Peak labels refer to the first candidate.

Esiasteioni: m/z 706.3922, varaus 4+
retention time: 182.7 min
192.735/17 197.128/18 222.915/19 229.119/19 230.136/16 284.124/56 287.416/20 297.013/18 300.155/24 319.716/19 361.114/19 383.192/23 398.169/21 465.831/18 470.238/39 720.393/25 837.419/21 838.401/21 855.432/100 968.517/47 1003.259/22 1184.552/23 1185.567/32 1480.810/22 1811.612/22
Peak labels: 470.238 [y4], 855.432 [y8], 968.517 [y9 +L], 720.393 [y14(2+)], 837.419 [y8-H2O], 838.401 [y8-NH3]
Plausible peptides:
1. LGLQEGMAASAIIKASTVILGTNLHDAK, tentative
Precursor neutral mass: 2821.540 Da

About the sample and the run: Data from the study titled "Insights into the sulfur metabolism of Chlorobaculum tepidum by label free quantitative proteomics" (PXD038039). Species: Chlorobaculum tepidum TLS. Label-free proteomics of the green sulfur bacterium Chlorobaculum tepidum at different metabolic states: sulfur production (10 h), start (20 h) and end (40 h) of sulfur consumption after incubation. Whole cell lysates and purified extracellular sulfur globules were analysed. The sample: material: whole cell lysate; time: 40 hours post incubation. The peptides come from proteins digested with trypsin. Frag. method: HCD.